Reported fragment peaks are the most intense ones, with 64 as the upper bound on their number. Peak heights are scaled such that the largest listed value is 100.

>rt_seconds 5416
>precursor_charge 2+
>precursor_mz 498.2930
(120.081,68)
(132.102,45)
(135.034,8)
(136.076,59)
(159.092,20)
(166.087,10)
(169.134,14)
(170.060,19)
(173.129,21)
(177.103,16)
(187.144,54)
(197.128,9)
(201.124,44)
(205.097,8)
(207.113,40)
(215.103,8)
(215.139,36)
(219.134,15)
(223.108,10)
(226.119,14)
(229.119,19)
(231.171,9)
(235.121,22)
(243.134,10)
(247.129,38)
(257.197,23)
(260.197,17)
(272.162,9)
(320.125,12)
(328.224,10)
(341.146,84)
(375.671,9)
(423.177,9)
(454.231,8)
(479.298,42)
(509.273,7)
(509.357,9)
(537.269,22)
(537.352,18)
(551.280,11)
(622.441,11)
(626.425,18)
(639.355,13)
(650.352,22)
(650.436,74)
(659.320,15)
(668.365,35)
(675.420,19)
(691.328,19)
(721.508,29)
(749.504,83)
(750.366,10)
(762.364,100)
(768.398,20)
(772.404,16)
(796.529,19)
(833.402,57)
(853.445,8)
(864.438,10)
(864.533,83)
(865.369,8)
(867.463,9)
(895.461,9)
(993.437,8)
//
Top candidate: SIIPQEPVL, 40%; TIIPQDPVL, 20%
The fragments do not clearly separate these candidates.
Fragment annotation for the first candidate: {"y1+": 132.10, "y2+": 231.17, "y3+": 328.22, "b2+": 201.12, "b6+": 668.37, "b6-H2O+": 650.35, "a2+": 173.13}

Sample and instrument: The material is from Homo sapiens. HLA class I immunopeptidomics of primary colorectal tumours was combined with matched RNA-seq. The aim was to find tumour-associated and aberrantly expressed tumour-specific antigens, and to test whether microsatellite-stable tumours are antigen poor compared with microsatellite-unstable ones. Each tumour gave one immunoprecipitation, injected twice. Conditions of this sample: material: primary tumor tissue (large intestine); clinical group: colorectal adenocarcinoma; extract: HLA class I peptides (W6/32 immunoprecipitation). Sample preparation did not include digestion with a protease. Instrument of acquisition: Orbitrap Ascend.